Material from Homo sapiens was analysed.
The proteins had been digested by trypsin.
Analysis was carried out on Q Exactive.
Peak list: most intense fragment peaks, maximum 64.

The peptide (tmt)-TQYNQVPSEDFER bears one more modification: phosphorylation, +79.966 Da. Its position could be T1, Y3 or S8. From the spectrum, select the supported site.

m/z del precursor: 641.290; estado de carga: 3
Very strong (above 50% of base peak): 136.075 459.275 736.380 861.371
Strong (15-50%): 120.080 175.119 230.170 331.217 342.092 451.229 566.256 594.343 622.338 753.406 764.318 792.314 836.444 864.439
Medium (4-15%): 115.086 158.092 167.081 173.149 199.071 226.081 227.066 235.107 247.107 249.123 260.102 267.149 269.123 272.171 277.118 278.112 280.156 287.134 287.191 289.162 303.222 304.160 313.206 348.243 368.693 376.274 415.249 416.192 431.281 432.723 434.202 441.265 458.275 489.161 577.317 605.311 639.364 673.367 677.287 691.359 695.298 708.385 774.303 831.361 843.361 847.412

Modification at S8 explains b3 at 622.338, b4 at 736.380 and b5 at 864.439; modification at Y3 does not. The site that agrees with b2 at 459.275, b3 at 622.338 and b4 at 736.380 is S8 and not T1. The modification is assigned to S8: (tmt)-TQYNQVPS(ph)EDFER.

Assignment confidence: 0.99
Fragment assignments:
* 120.080 = imm. F
* 136.075 = imm. Y
* 158.092 = y1-NH3
* 175.119 = y1
* 230.170 = tag ion
* 249.123 = internal FE-CO
* 277.118 = internal FE
* 278.112 = internal YN
* 287.134 = y2-NH3
* 303.222 = a1
* 304.160 = y2
* 331.217 = b1
* 431.281 = a2
* 434.202 = y3-NH3
* 441.265 = b2-H2O
* 451.229 = y3
* 459.275 = b2
* 566.256 = y4
* 594.343 = a3
* 605.311 = b3-NH3
* 622.338 = b3
* 677.287 = y5-H2O
* 695.298 = y5
* 708.385 = a4
* 736.380 = b4
* 764.318 = y6-H3PO4
* 836.444 = a5
* 847.412 = b5-NH3
* 861.371 = y7-H3PO4
* 864.439 = b5